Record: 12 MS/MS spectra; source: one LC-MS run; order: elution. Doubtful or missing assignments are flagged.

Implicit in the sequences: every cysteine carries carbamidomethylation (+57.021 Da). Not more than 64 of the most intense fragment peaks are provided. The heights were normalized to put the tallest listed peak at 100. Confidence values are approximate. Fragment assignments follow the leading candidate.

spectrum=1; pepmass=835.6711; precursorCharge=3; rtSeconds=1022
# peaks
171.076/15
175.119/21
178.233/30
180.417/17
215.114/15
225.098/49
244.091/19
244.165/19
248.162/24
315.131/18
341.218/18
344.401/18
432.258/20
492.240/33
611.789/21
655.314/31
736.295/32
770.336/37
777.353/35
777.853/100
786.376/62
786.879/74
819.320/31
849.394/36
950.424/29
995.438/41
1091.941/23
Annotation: 492.240 y5, 655.314 y6, 770.336 y7, 995.438 y9, 225.098 b2, 819.320 b8
Possible sequences: {"HSGFSTSDHSTANT(ph)PQDYSGNSK": "55%", "HSGFSTSDHS(ph)TANTPQDYSGNSK": "20%", "HSGFSTSDHST(ph)ANTPQDYSGNSK": "10%"}
The peaks do not settle the modification site.
Protein: Phosphatidylinositol-3-phosphate phosphatase MTMR7 (Mtmr7, Q9Z2C9)
Organism: Mus musculus

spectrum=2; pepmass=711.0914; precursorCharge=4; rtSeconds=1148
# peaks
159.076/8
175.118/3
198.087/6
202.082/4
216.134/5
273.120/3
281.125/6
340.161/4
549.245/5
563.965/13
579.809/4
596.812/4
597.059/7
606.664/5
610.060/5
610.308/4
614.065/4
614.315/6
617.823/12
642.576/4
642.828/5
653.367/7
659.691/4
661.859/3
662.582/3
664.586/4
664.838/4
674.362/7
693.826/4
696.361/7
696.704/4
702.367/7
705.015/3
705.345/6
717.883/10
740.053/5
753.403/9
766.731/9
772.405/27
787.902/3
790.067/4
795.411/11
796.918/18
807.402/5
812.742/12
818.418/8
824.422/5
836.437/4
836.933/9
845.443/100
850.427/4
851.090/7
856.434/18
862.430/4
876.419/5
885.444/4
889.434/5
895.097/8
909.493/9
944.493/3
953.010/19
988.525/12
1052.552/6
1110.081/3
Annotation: 175.118 y1, 653.367 y6, 617.823 y11++, 674.362 y12++, 717.883 y13++, 753.403 y14++, 796.918 y15++, 845.443 y16++, 563.965 y16+++, 909.493 y17++, 606.664 y17+++, 953.010 y18++, 988.525 y19++, 1052.552 y20++, 740.053 y21+++, 772.405 y22+++, 895.097 y26+++, 159.076 b2, 273.120 b4, 836.437 y16-H2O++, 836.933 y16-NH3++, 944.493 y18-NH3++, 198.087 b3-H2O, 202.082 SGG internal, 216.134 SK internal, 340.161 PNQ internal
Possible sequences: {"ASGGSS(ph)PNQASKPSASLSSHNRPPVQGR": "80%", "ASGGS(ph)SPNQASKPSASLSSHNRPPVQGR": "15%"}
The peaks do not settle the modification site.
Protein: Synapsin-3 (Syn3, Q8JZP2)
Organism: Mus musculus

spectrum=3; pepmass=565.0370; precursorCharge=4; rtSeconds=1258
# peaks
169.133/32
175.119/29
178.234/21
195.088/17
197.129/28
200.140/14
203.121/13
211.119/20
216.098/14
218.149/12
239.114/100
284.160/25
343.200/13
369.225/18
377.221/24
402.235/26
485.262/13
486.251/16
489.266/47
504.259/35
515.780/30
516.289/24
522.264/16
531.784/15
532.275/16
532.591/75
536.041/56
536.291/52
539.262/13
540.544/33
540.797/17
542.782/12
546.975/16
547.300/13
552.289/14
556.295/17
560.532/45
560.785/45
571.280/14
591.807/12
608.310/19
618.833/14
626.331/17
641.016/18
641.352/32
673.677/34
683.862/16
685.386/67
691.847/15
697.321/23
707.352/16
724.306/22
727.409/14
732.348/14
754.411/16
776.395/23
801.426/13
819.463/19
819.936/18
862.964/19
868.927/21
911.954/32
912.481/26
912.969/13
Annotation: 218.149 y2, 402.235 y4, 489.266 y5, 685.386 y7, 343.200 y7++, 776.395 y14++, 911.954 y17++, 608.310 y17+++, 673.677 y19+++, 707.352 y20+++, 239.114 b2, 522.264 b5, 200.140 y2-H2O, 754.411 y8-H3PO4, 727.409 y14-H3PO4++, 862.964 y17-H3PO4++, 912.481 y18-H3PO4++, 504.259 b5-H2O, 211.119 a2, 540.544 precursor-H3PO4++++, 560.532 precursor-H2O++++, 560.785 precursor-NH3++++, 169.133 PV-CO internal, 197.129 PV internal, 284.160 PVS internal, 540.797 precursor-H3PO4++++ isotope
Possible sequences: {"HTPVSPSSKNEKLS(ph)PVSPSAK": "90%", "HTPVSPSS(ph)KNEKLSPVSPSAK": "5%"}
The peaks do not settle the modification site.
Molecular formula: C94H158N27O35P
Share of listed intensity explained: 49%
Protein: Ankyrin-2 (Ank2, Q8C8R3)
Organism: Mus musculus

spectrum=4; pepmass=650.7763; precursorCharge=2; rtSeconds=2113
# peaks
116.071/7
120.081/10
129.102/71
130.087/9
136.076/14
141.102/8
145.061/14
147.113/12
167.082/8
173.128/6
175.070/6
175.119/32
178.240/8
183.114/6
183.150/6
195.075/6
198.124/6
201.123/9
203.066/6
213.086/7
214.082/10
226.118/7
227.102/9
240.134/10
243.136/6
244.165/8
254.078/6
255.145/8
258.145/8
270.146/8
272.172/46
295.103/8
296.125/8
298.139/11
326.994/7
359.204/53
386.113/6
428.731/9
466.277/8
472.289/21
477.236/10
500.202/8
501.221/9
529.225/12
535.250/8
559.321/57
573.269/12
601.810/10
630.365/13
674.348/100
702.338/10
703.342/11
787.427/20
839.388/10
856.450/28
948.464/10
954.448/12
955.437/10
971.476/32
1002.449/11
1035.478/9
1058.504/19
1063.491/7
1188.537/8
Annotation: 175.119 y1, 272.172 y2, 359.204 y3, 472.289 y4, 559.321 y5, 674.348 y6, 787.427 y7, 145.061 b2, 255.145 y2-NH3, 856.450 y8-H3PO4, 428.731 y8-H3PO4++, 971.476 y9-H3PO4, 1058.504 y10-H3PO4, 214.082 b3-H2O, 529.225 b6-H3PO4, 173.128 SL-CO internal, 175.070 SS internal, 183.114 SL-H2O internal, 201.123 SL internal, 203.066 SD internal
Possible sequences: {"GSSDS(ph)LDSLSPR": "98%"}
Molecular formula: C48H82N15O25P
Share of listed intensity explained: 52%
Protein: Neurabin-1 (Ppp1r9a, H3BJD6)
Organism: Mus musculus

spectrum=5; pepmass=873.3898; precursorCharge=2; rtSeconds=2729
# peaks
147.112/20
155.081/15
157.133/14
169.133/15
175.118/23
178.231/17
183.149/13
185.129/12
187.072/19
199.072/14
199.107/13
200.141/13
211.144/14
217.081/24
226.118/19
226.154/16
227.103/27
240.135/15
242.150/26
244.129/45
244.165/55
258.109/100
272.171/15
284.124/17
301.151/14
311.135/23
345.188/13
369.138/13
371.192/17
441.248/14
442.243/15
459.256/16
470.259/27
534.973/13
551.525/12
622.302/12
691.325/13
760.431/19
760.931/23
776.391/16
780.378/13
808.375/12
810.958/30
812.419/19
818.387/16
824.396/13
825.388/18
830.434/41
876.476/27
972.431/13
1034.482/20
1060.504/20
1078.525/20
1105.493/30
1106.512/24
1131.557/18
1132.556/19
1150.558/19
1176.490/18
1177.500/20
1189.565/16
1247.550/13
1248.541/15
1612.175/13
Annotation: 147.112 y1, 1176.490 y11, 1247.550 y12, 187.072 b2, 258.109 b3, 371.192 b4, 1060.504 b11, 1189.565 b12, 200.141 y2-H2O, 459.256 y5-H3PO4, 1078.525 y11-H3PO4, 824.396 precursor-H3PO4++, 1177.500 y11 isotope
Possible sequences: {"ADALQAGASQFETS(ph)AAK": "55%", "ADALQAGASQFET(ph)SAAK": "40%"}
The peaks do not settle the modification site.

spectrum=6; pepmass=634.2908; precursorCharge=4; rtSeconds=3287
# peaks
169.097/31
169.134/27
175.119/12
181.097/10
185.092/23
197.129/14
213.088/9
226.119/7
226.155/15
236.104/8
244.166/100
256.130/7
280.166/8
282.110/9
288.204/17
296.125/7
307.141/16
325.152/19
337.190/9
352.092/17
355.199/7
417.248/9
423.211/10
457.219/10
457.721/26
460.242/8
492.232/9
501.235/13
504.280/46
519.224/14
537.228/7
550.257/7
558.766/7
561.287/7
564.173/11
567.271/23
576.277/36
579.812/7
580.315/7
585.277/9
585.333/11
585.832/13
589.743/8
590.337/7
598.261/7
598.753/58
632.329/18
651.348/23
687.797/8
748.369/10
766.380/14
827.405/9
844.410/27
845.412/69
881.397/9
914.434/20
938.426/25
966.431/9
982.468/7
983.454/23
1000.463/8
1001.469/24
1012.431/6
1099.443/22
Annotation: 175.119 y1, 288.204 y2, 417.248 y3, 504.280 y4, 651.348 y5, 766.380 y6, 881.397 y7, 938.426 y8, 213.088 b2, 748.369 y6-H2O, 296.125 b3-H2O, 185.092 a2
Possible sequences: {"DPTLCQHKPLT(ph)PQGDDFSELR": "65%", "DPT(ph)LCQHKPLTPQGDDFSELR": "20%"}
The peaks do not settle the modification site.
Protein: Ubiquitin carboxyl-terminal hydrolase 32 (Usp32, F8VPZ3)
Organism: Mus musculus

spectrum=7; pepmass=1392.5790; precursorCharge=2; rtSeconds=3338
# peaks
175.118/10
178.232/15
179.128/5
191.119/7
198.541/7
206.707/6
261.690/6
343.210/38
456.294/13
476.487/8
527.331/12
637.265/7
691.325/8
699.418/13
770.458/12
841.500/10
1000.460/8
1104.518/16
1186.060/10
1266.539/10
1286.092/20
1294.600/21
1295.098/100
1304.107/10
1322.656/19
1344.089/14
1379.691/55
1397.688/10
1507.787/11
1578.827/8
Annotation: 175.118 y1, 343.210 y3, 456.294 y4, 527.331 y5, 699.418 y7, 770.458 y8, 841.500 y9, 1379.691 y15-H3PO4, 1507.787 y16-H3PO4, 1578.827 y17-H3PO4, 637.265 b6-H3PO4, 1266.539 b12-H3PO4, 191.119 a2
Possible sequences: {"AFYGS(ph)EEDEAKGPGS(ph)EEAATAALPAR": "90%"}
Molecular formula: C112H172N30O49P2
Share of listed intensity explained: 42%
Protein: AP-3 complex subunit beta-2 (Ap3b2, Q9JME5)
Organism: Mus musculus

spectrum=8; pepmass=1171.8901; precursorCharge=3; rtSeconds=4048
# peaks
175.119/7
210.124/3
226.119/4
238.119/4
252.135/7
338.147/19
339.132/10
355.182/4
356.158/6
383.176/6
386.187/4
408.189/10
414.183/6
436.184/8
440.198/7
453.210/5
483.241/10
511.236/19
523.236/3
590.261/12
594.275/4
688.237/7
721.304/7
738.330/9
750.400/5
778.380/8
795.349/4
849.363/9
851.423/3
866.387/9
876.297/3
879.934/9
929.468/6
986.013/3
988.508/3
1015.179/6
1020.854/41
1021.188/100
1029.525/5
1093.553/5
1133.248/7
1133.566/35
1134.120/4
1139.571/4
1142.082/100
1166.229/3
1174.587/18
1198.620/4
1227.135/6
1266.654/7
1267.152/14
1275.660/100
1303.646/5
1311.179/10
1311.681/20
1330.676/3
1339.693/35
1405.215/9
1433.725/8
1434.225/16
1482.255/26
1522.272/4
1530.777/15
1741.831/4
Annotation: 175.119 y1, 1174.587 y12, 851.423 y18++, 879.934 y19++, 929.468 y20++, 986.013 y21++, 1029.525 y22++, 1093.553 y24++, 1142.082 y25++, 1198.620 y26++, 1227.135 y27++, 1275.660 y28++, 1311.179 y29++, 1339.693 y30++, 1405.215 y31++, 1433.725 y32++, 1482.255 y33++, 1530.777 y34++, 778.380 y16-H2O++, 1741.831 y19-NH3, 1133.566 y25-NH3++, 1266.654 y28-H2O++, 1267.152 y28-NH3++, 1330.676 y30-H2O++, 1522.272 y34-NH3++, 356.158 b4-H3PO4, 453.210 b5-H3PO4, 688.237 b7-NH3, 738.330 b8-H3PO4, 795.349 b9-H3PO4, 876.297 b9-NH3, 866.387 b10-H3PO4, 1166.229 precursor-NH3+++, 226.119 GAP internal, 252.135 PPG internal, 383.176 PPGM internal, 414.183 PGMGA internal, 440.198 PPGMG internal, 511.236 PPGMGA internal, 1311.681 y29++ isotope, 1434.225 y32++ isotope
Possible sequences: {"QSGT(ph)PPGMGAPGIPGASIVGGAGGREPSTTSGGGQLNR": "70%", "QS(ph)GTPPGMGAPGIPGASIVGGAGGREPSTTSGGGQLNR": "30%"}
The peaks do not settle the modification site.
Protein: RAB11-binding protein RELCH (Relch, Q148V7)
Organism: Mus musculus

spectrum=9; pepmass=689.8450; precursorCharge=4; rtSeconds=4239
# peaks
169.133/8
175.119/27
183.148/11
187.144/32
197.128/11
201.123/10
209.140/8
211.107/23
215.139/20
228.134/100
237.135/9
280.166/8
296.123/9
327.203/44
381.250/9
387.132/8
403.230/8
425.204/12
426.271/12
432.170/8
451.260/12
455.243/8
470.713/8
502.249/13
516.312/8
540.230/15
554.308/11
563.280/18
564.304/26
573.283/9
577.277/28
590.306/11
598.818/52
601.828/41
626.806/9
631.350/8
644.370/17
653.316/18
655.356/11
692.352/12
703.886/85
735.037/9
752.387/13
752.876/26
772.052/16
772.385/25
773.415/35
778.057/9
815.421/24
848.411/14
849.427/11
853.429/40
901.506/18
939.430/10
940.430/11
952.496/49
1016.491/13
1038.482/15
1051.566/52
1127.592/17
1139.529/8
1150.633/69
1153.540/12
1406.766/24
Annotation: 175.119 y1, 403.230 y3, 516.312 y4, 644.370 y5, 773.415 y6, 901.506 y7, 451.260 y7++, 1127.592 y9, 564.304 y9++, 752.876 y12++, 502.249 y12+++, 215.139 b2, 853.429 b7, 1016.491 b8, 1153.540 b9, 577.277 b9++, 626.806 b10++, 598.818 y10-H3PO4++, 655.356 y11-H3PO4++, 1406.766 y12-H3PO4, 703.886 y12-H3PO4++, 197.128 b2-H2O, 187.144 a2, 209.140 HV-CO internal, 237.135 HV internal, 432.170 HMY internal
Possible sequences: {"LTIQEHMYHVPLS(ph)PEKEQLLDR": "99%"}
Molecular formula: C119H191N32O39PS
Share of listed intensity explained: 43%
Protein: Family with sequence similarity 171, member A1 (Fam171a1, A2ATK9)
Organism: Mus musculus
Further peaks fit a co-eluting peptide: VQVVVTVLDYDK (2+, m/z 689.39): 228.134 b2, 327.203 b3, 425.204 y3, 426.271 b4, 540.230 y4, 653.316 y5, 952.496 y8, 1051.566 y9, 1150.633 y10

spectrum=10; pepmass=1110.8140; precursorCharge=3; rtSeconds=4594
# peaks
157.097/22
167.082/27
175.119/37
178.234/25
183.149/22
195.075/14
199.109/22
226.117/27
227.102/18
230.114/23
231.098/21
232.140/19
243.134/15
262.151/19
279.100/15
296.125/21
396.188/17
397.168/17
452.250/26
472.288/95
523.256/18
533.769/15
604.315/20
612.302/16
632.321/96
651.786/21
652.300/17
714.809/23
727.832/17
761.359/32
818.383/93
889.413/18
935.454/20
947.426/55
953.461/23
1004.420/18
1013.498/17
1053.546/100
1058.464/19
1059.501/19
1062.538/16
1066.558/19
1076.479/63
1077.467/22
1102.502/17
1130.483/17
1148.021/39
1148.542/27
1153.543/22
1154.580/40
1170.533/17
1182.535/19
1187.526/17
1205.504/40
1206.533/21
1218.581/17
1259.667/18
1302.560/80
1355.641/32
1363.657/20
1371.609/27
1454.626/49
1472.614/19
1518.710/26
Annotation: 175.119 y1, 262.151 y2, 472.288 y4, 761.359 y6, 818.383 y7, 947.426 y8, 1076.479 y9, 1205.504 y10, 1302.560 y11, 651.786 y11++, 632.321 b6, 953.461 b9, 1066.558 b10, 533.769 b10++, 1355.641 b13, 1518.710 b14, 1058.464 y9-H2O, 1371.609 y12-H3PO4, 1472.614 y13-H3PO4, 935.454 b9-H2O, 612.302 b12-NH3++, 199.109 PE-CO internal, 227.102 PE internal, 231.098 ET internal, 243.134 LE internal, 279.100 DY internal
Possible sequences: {"KISSESFSSLSSDYLETS(ph)PEEEGECPLSR": "85%", "KISSESFSSLSSDYLET(ph)SPEEEGECPLSR": "15%"}
The peaks do not settle the modification site.
Molecular formula: C136H213N34O59PS
Share of listed intensity explained: 51%
Protein: Guanylate cyclase soluble subunit alpha-2 (Gucy1a2, F8VQK3)
Organism: Mus musculus

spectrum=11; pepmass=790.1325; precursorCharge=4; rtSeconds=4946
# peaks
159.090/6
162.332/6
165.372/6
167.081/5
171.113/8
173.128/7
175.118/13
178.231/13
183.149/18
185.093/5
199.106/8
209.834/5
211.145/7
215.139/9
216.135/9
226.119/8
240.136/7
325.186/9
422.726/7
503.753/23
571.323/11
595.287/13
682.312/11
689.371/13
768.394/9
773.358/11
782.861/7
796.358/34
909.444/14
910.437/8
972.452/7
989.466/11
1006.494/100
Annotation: 175.118 y1, 595.287 y5, 682.312 y6, 796.358 y7, 909.444 y8, 1006.494 y9, 503.753 y9++, 216.135 b2, 989.466 y9-NH3, 199.106 b2-NH3, 773.358 b16-H2O++, 183.149 LP-CO internal, 211.145 LP internal, 215.139 TL internal, 226.119 APG internal, 325.186 PLN internal
Possible sequences: {"SKAPGS(ph)PVSSLSADQASSSTLLPLNSGEFSR": "30%", "SKAPGSPVSS(ph)LSADQASSSTLLPLNSGEFSR": "5%"}
The peaks do not settle the modification site.

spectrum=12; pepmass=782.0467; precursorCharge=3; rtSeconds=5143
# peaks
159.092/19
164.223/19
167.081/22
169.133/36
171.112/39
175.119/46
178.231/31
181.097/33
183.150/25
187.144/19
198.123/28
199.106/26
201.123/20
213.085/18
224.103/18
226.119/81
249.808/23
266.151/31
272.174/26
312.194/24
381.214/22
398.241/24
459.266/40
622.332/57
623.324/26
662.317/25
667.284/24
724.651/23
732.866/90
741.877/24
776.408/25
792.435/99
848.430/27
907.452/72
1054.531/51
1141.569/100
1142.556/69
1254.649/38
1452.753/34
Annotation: 175.119 y1, 459.266 y4, 622.332 y5, 792.435 y7, 907.452 y8, 1054.531 y9, 1141.569 y10, 1254.649 y11, 1452.753 y13, 667.284 b6, 312.194 PTI internal
Possible sequences: {"NS(ph)SKGLPQPTISFDGIYANVR": "50%", "NSS(ph)KGLPQPTISFDGIYANVR": "40%"}
The peaks do not settle the modification site.
Protein: Ataxin-2 (Atxn2, O70305)
Organism: Mus musculus

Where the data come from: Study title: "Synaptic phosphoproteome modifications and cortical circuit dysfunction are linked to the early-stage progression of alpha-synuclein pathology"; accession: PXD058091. Sample species: Mus musculus. Recorded for this sample: strain: C57; material: sensorimotor cortex homogenate; treatment: alpha-synuclein preformed fibrils; time: 3 months post-injection; extract: phosphopeptide enrichment (PolyMAC). The peptides result from digestion with trypsin. Fragmentation was carried out by HCD, with Orbitrap Fusion Lumos as the instrument.